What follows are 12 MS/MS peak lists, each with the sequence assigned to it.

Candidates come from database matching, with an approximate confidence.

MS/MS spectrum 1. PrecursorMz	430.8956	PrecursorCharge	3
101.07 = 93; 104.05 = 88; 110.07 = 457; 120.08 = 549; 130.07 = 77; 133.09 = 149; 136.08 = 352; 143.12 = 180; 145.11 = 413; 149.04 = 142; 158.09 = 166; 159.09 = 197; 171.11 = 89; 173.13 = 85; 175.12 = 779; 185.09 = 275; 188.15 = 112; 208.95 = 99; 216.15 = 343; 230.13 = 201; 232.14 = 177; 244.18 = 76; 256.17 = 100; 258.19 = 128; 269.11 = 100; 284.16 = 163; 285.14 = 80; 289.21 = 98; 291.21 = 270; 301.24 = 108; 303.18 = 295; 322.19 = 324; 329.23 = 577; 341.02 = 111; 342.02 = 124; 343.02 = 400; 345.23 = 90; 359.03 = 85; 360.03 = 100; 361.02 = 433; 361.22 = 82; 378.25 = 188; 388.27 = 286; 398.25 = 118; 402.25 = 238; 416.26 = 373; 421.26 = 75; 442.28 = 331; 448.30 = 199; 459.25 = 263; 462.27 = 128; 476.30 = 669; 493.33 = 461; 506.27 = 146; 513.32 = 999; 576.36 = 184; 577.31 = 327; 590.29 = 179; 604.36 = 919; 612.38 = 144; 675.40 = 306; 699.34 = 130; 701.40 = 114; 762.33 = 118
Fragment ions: 175.12 y1; 322.19 y2; 459.25 y3; 230.13 y3++; 590.29 y4; 762.33 y6; 216.15 b1; 303.18 b2; 416.26 b3; 701.40 b6; 158.09 y1-NH3; 398.25 b3-H2O; 188.15 a1; 388.27 a3; 104.05 immonium M; 110.07 immonium H; 120.08 immonium F; 145.11 whole tag
Hits:
  (itraq4)-ASLLGDMHFR | confident
Theoretical neutral mass: 1289.6672 Da | Error: -1.7 ppm | Backbone bonds with an ion: 8 of 9

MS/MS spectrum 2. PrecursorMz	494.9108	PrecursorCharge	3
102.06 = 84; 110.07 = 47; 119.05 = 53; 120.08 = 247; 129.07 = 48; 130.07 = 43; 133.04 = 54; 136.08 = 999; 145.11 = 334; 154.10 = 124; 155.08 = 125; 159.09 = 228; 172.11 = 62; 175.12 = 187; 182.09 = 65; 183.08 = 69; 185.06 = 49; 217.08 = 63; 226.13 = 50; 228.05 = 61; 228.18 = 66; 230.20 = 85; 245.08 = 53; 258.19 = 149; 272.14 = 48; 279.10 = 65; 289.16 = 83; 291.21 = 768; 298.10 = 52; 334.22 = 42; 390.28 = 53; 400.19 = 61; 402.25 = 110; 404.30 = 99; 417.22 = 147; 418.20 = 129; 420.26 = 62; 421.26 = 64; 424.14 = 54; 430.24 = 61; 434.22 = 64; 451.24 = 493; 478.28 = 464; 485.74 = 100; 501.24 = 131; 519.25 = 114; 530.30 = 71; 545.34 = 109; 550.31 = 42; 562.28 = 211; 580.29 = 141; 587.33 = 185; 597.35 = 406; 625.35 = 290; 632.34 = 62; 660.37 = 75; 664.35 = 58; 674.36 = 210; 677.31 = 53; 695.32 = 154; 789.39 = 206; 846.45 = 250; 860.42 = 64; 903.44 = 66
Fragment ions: 291.21 y1; 451.24 y2; 226.13 y2++; 580.29 y3; 695.32 y4; 258.19 b1; 421.26 b2; 478.28 b3; 625.35 b4; 903.44 b6; 434.22 y2-NH3; 562.28 y3-H2O; 677.31 y4-H2O; 230.20 a1; 597.35 a4; 217.08 int DE-CO; 245.08 int DE; 279.10 int YD; 102.06 immonium E; 120.08 immonium F; 133.04 immonium C(cam); 136.08 immonium Y; 145.11 whole tag
Hits:
  (itraq4)-IYGFYDEC(cam)K(itraq4) | confident
Theoretical neutral mass: 1481.7104 Da | Error: +0.1 ppm | Backbone bonds with an ion: 8 of 8

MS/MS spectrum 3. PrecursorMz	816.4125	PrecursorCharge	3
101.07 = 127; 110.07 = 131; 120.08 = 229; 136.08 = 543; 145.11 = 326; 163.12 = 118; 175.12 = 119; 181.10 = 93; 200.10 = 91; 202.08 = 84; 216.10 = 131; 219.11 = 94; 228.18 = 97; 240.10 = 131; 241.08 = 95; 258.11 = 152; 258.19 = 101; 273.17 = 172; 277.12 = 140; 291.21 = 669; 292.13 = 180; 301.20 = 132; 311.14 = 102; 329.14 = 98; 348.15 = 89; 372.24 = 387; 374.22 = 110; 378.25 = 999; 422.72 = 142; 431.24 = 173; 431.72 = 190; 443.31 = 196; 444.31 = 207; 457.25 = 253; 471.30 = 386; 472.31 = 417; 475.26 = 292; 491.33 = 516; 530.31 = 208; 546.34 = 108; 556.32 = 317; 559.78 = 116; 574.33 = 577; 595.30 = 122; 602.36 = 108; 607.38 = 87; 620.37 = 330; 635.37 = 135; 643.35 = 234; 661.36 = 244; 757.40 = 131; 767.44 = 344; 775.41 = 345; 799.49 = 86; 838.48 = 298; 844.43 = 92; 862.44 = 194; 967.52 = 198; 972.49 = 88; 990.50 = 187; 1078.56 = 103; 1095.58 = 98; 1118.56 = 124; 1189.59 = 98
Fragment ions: 291.21 y1; 378.25 y2; 491.33 y3; 620.37 y4; 767.44 y5; 838.48 y6; 967.52 y7; 1095.58 y8; 273.17 b1; 374.22 b2; 475.26 b3; 574.33 b4; 661.36 b5; 775.41 b6; 862.44 b7; 990.50 b8; 1118.56 b9; 1189.59 b10; 602.36 y4-H2O; 1078.56 y8-NH3; 457.25 b3-H2O; 556.32 b4-H2O; 643.35 b5-H2O; 757.40 b6-H2O; 844.43 b7-H2O; 972.49 b8-H2O; 546.34 a4; 200.10 int QA; 202.08 int SN; 216.10 int SQ; 219.11 int AF; 240.10 int QE-H2O; 258.11 int QE; 277.12 int FE; 292.13 int YQ; 311.14 int QEA-H2O; 329.14 int QEA; 348.15 int EAF; 101.07 immonium Q; 120.08 immonium F; 136.08 immonium Y; 145.11 whole tag
Hits:
  (itraq4)-QTTVSNSQQAYQEAFEISK(itraq4) | confident
Theoretical neutral mass: 2446.2220 Da | Error: -2.6 ppm | Backbone bonds with an ion: 18 of 18

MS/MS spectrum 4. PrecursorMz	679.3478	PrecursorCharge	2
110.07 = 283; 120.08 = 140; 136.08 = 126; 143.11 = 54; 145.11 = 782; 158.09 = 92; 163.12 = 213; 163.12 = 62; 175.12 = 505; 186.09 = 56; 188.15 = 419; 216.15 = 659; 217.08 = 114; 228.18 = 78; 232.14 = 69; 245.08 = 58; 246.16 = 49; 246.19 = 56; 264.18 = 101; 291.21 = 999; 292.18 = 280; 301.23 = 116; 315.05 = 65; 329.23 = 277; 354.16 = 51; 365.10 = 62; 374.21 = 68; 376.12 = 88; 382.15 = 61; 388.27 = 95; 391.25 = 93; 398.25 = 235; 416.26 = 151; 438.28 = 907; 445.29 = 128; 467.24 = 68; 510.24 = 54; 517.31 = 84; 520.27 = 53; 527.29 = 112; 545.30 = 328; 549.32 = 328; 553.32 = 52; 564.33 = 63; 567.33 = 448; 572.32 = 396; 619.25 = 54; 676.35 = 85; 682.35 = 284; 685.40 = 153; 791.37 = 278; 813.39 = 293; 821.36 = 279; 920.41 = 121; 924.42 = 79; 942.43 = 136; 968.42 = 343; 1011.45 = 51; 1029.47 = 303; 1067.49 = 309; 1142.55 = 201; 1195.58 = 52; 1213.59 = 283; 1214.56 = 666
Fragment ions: 291.21 y1; 438.28 y2; 567.33 y3; 682.35 y4; 813.39 y5; 942.43 y6; 1029.47 y7; 1142.55 y8; 216.15 b1; 329.23 b2; 416.26 b3; 545.30 b4; 676.35 b5; 791.37 b6; 920.41 b7; 1067.49 b8; 549.32 y3-H2O; 924.42 y6-H2O; 1011.45 y7-H2O; 398.25 b3-H2O; 527.29 b4-H2O; 188.15 a1; 301.23 a2; 388.27 a3; 517.31 a4; 217.08 int SE; 245.08 int DE; 376.12 int EMD; 120.08 immonium F; 145.11 whole tag
Hits:
  (itraq4)-ALSEMDEFK(itraq4) | confident
Theoretical neutral mass: 1356.6839 Da | Error: -2.1 ppm | Backbone bonds with an ion: 8 of 8

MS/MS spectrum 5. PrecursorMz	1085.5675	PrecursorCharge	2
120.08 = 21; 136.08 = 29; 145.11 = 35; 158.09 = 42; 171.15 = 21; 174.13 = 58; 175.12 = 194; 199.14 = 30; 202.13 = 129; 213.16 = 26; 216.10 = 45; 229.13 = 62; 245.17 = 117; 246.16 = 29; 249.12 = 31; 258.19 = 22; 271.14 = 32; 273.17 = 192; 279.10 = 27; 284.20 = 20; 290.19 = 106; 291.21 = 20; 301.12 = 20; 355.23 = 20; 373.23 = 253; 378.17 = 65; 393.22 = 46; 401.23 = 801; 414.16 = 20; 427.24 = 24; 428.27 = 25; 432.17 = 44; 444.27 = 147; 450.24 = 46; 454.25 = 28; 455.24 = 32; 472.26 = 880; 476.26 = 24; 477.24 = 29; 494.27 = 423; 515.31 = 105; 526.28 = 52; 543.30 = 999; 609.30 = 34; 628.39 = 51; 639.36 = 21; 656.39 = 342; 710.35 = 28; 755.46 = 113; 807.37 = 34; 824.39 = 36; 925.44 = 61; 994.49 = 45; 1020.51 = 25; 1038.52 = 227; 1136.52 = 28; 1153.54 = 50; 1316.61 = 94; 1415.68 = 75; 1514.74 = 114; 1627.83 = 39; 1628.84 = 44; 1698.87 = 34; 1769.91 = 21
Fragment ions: 175.12 y1; 246.16 y2; 393.22 y3; 494.27 y4; 609.30 y5; 710.35 y6; 824.39 y7; 925.44 y8; 1038.52 y9; 1153.54 y10; 1316.61 y11; 1415.68 y12; 1514.74 y13; 1627.83 y14; 1698.87 y15; 1769.91 y16; 202.13 b1; 273.17 b2; 401.23 b3; 472.26 b4; 543.30 b5; 656.39 b6; 755.46 b7; 158.09 y1-NH3; 229.13 y2-NH3; 476.26 y4-H2O; 477.24 y4-NH3; 807.37 y7-NH3; 1020.51 y9-H2O; 1136.52 y10-NH3; 454.25 b4-H2O; 455.24 b4-NH3; 526.28 b5-NH3; 639.36 b6-NH3; 174.13 a1; 245.17 a2; 373.23 a3; 444.27 a4; 515.31 a5; 628.39 a6; 171.15 int VV-CO; 199.14 int VV; 213.16 int IV; 216.10 int TN; 249.12 int TF; 271.14 int AQA; 279.10 int YD; 284.20 int AIV; 355.23 int AAIV; 378.17 int VYD; 432.17 int TNTD; 120.08 immonium F; 136.08 immonium Y; 145.11 whole tag; 1628.84 y14 13C
Hits:
  (itraq4)-GAQAAIVVYDITNTDTFAR | confident
Theoretical neutral mass: 2169.1188 Da | Error: +0.8 ppm | Backbone bonds with an ion: 18 of 18

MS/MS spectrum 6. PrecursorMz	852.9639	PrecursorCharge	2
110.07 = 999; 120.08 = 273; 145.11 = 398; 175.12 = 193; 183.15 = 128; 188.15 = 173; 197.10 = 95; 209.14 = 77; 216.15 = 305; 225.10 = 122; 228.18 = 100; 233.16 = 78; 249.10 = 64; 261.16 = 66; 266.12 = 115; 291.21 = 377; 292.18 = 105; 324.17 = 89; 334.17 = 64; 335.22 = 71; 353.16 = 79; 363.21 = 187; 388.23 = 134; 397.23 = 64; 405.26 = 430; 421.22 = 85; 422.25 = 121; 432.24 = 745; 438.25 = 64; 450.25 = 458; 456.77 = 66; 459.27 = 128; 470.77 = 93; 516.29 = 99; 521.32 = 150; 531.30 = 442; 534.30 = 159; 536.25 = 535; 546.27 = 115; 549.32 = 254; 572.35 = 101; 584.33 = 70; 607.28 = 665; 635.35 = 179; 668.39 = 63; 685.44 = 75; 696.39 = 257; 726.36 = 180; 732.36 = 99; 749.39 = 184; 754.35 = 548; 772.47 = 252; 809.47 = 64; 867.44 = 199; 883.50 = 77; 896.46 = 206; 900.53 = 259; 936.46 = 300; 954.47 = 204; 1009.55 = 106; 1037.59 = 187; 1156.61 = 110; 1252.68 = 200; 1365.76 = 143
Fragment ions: 291.21 y1; 405.26 y2; 534.30 y3; 635.35 y4; 749.39 y5; 896.46 y6; 1009.55 y7; 1156.61 y8; 216.15 b1; 363.21 b2; 450.25 b3; 549.32 b4; 696.39 b5; 809.47 b6; 388.23 y2-NH3; 516.29 y3-H2O; 732.36 y5-NH3; 432.24 b3-H2O; 531.30 b4-H2O; 188.15 a1; 335.22 a2; 422.25 a3; 521.32 a4; 668.39 a5; 233.16 int FL-CO; 261.16 int FL; 334.17 int FSV; 120.08 immonium F; 145.11 whole tag
Hits:
  (itraq4)-AFSVFLFNTENK(itraq4) | confident
Theoretical neutral mass: 1703.9126 Da | Error: +0.4 ppm | Backbone bonds with an ion: 11 of 11

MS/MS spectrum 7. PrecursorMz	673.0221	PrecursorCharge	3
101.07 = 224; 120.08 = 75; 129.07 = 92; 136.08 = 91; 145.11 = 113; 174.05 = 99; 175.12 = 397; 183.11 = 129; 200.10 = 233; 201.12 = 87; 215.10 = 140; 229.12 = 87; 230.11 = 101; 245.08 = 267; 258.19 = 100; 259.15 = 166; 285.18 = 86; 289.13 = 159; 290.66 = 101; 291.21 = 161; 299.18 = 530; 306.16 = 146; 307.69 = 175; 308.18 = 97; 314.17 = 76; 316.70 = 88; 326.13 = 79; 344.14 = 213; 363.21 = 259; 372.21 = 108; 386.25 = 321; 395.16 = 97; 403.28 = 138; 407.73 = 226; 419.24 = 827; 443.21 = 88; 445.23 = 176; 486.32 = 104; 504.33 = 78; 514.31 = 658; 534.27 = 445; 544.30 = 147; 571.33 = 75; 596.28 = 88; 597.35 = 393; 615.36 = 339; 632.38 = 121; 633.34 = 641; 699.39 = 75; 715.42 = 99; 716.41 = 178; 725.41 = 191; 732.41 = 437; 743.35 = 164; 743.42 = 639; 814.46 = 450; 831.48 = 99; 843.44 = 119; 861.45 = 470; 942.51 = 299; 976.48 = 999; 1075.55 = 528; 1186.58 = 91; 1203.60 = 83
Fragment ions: 175.12 y1; 306.16 y2; 419.24 y3; 534.27 y4; 633.34 y5; 732.41 y6; 861.45 y7; 976.48 y8; 1075.55 y9; 1203.60 y10; 258.19 b1; 386.25 b2; 514.31 b3; 615.36 b4; 743.42 b5; 814.46 b6; 942.51 b7; 289.13 y2-NH3; 843.44 y7-H2O; 1186.58 y10-NH3; 597.35 b4-H2O; 725.41 b5-H2O; 486.32 a3; 715.42 a5; 200.10 int QA; 201.12 int EV-CO; 215.10 int VD; 229.12 int EV; 230.11 int QT; 245.08 int DE; 314.17 int VVD; 326.13 int VDE-H2O; 344.14 int VDE; 443.21 int VDEV; 101.07 immonium Q; 145.11 whole tag
Hits:
  (itraq4)-LQQTQAQVDEVVDIMR | confident
Theoretical neutral mass: 2016.0432 Da | Error: +0.6 ppm | Backbone bonds with an ion: 15 of 15

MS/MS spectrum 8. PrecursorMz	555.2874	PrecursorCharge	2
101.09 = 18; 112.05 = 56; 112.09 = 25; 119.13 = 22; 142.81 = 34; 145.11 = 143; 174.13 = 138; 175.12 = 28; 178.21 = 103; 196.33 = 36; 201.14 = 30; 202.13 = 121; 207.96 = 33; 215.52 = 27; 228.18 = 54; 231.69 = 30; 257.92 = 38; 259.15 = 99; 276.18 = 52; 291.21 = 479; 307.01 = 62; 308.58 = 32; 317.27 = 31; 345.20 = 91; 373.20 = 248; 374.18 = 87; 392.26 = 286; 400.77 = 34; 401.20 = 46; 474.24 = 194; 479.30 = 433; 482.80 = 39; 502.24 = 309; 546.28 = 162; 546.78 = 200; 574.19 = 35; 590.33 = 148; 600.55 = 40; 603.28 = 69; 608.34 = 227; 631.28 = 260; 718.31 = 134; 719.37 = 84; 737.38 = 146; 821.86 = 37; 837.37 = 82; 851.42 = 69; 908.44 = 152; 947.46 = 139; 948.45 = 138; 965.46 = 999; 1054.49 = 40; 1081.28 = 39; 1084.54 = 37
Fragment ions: 291.21 y1; 392.26 y2; 479.30 y3; 608.34 y4; 737.38 y5; 851.42 y6; 908.44 y7; 202.13 b1; 259.15 b2; 373.20 b3; 502.24 b4; 631.28 b5; 718.31 b6; 590.33 y4-H2O; 719.37 y5-H2O; 174.13 a1; 345.20 a3; 474.24 a4; 603.28 a5; 546.28 precursor-H2O++; 546.78 precursor-NH3++; 145.11 whole tag
Hits:
  (itraq4)-GGNEESTK(itraq4) | confident
Theoretical neutral mass: 1108.5604 Da | Error: -0.1 ppm | Backbone bonds with an ion: 7 of 7

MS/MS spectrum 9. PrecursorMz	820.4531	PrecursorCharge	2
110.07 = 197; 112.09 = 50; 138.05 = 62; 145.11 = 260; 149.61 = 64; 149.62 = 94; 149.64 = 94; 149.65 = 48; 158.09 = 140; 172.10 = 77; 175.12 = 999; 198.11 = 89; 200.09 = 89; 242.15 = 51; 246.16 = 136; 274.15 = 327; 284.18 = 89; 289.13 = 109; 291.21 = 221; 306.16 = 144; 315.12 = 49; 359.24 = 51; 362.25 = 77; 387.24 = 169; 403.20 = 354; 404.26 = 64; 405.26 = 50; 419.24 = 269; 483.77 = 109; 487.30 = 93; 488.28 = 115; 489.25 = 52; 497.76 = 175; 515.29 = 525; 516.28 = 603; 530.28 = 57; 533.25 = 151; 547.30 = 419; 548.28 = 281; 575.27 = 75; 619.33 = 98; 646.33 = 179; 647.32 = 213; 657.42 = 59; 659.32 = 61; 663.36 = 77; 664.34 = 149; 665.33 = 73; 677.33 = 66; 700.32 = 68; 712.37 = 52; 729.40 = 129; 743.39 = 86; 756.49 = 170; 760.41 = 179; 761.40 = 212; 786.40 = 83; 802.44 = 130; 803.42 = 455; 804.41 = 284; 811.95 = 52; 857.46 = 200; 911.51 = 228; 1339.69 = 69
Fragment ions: 175.12 y1; 911.51 y9; 1339.69 y13; 729.40 b5; 857.46 b7; 497.76 b8++; 547.30 b9++; 158.09 y1-NH3; 712.37 b5-NH3; 489.25 b8-NH3++; 811.95 precursor-NH3++; 110.07 immonium H; 112.09 immonium R-NH3; 145.11 whole tag
Hits:
  (itraq4)-RLAEDGAHVVVSSR | fairly confident
Theoretical neutral mass: 1638.8924 Da | Error: -0.4 ppm | Backbone bonds with an ion: 6 of 13

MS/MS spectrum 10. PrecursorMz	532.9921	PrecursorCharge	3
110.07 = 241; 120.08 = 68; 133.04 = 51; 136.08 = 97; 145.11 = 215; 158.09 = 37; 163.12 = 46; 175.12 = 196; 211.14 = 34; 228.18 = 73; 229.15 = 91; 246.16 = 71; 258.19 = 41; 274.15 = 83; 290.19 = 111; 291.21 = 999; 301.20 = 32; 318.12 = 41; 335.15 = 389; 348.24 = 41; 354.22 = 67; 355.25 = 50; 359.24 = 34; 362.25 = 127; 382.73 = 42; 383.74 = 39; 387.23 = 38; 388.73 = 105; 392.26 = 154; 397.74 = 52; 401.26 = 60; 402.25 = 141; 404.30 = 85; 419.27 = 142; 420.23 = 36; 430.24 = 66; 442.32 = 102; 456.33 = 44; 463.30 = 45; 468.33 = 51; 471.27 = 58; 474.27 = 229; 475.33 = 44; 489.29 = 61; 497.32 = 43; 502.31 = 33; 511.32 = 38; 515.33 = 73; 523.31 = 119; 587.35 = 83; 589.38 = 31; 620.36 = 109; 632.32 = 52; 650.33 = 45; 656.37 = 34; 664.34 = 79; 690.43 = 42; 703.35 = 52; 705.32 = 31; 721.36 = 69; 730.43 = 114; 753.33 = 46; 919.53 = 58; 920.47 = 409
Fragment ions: 291.21 y1; 362.25 y2; 475.33 y3; 589.38 y4; 690.43 y5; 258.19 b1; 442.32 b3; 290.19 b4++; 354.22 b6++; 397.74 b7++; 388.73 b7-H2O++; 110.07 immonium H; 145.11 whole tag
Hits:
  (itraq4)-LIAHAGSLTNLAK(itraq4) | confident
Theoretical neutral mass: 1595.9603 Da | Error: -3.6 ppm | Backbone bonds with an ion: 10 of 12

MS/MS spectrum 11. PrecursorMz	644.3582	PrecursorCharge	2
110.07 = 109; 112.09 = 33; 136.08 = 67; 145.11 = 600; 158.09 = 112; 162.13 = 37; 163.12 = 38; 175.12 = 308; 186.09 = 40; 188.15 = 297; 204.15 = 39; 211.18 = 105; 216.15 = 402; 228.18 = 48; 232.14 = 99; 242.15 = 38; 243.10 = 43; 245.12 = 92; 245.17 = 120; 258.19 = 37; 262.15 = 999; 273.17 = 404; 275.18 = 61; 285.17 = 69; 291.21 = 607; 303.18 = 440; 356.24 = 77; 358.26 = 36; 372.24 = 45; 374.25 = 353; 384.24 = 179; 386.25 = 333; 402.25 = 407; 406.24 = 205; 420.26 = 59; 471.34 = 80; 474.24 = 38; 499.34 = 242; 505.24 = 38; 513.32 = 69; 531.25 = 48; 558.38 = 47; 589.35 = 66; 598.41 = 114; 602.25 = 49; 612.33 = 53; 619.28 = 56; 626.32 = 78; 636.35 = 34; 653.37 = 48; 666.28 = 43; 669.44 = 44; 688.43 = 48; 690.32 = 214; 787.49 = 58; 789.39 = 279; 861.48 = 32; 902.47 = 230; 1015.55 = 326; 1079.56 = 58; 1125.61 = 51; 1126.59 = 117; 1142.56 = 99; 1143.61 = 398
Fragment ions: 175.12 y1; 262.15 y2; 505.24 y5; 619.28 y6; 690.32 y7; 789.39 y8; 902.47 y9; 1015.55 y10; 273.17 b1; 386.25 b2; 499.34 b3; 598.41 b4; 669.44 b5; 158.09 y1-NH3; 245.12 y2-NH3; 602.25 y6-NH3; 245.17 a1; 358.26 a2; 471.34 a3; 186.09 int AN; 112.09 immonium R-NH3; 145.11 whole tag
Hits:
  (itraq4)-QLIVANAGDSR | confident
Theoretical neutral mass: 1286.7064 Da | Error: -3.6 ppm | Backbone bonds with an ion: 8 of 10

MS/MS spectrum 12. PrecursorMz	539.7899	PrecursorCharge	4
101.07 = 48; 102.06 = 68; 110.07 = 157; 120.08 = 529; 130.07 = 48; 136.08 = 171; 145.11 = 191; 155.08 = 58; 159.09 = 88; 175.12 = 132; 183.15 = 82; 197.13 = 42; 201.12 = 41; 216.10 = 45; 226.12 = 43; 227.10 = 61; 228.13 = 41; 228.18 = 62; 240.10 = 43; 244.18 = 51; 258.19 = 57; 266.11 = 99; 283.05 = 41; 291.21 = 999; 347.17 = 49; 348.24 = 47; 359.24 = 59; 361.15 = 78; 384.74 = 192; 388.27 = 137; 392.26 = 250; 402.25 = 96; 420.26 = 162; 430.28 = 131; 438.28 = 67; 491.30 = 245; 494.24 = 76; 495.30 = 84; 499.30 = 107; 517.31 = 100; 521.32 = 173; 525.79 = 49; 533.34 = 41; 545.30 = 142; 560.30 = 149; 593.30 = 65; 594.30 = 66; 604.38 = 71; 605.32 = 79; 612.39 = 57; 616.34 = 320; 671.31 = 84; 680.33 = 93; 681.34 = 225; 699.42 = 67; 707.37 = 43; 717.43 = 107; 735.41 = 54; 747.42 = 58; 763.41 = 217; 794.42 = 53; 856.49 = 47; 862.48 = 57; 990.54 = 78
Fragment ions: 291.21 y1; 420.26 y2; 491.30 y3; 604.38 y4; 258.19 b1; 359.24 b2; 545.30 b4; 616.34 b5; 763.41 b6; 862.48 b7; 990.54 b8; 402.25 y2-H2O; 388.27 a3; 517.31 a4; 216.10 int SQ; 228.13 int VQ; 347.17 int QFA; 101.07 immonium Q; 102.06 immonium E; 120.08 immonium F; 145.11 whole tag
Hits:
  (itraq4)-ITGEAFVQFASQELAEK(itraq4) | confident
Theoretical neutral mass: 2155.1405 Da | Error: -4.6 ppm | Backbone bonds with an ion: 11 of 16

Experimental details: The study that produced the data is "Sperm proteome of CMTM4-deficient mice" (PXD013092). organism=Mus musculus. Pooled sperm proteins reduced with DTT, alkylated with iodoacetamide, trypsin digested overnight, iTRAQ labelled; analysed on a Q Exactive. Sample conditions: material: sperm; itraq mix: Cmtm4 knockout and wild type. The protease here was trypsin. Acquisition instrument: Q Exactive.